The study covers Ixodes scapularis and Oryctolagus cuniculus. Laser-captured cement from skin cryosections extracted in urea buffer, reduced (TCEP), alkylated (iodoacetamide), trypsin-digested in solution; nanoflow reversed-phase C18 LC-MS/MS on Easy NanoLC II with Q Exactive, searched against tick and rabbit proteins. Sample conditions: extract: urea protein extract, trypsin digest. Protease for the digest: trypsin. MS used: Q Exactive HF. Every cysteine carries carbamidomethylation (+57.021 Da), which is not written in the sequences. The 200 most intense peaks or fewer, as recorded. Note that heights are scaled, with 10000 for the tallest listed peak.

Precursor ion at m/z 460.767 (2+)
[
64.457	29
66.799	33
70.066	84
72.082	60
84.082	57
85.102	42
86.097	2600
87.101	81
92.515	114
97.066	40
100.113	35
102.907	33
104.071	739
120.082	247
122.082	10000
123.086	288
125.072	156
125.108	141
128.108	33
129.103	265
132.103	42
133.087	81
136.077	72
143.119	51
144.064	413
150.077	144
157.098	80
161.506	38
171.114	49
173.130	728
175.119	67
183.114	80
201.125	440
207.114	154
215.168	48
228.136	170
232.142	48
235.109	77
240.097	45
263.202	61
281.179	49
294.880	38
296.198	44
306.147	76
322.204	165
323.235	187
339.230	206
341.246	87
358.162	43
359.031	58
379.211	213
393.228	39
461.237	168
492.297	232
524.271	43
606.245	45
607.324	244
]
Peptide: LSLDLFGR
Assignment confidence: near certain
Chemical formula: C42H69N11O12
Monoisotopic mass: 919.5127 Da
Intensity explained: 25%
Bonds covered: 6 of 7
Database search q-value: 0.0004
Protein: Hemelipoglycoprotein, putative (IscW_ISCW012424, B7QGE3)
Residues: 564-571
Taxon: Ixodes scapularis
Observed mass: 919.519 Da
Residues whose order the peaks leave open: L1-S2
Annotation:
mz,ion
86.097,imm(L/I)
87.101,imm(L/I) iso1
120.082,imm(F)
173.130,a2
175.119,y1
183.114,b2-H2O
201.125,b2
232.142,y2
296.198,b3-H2O
379.211,y3
492.297,y4
607.324,y5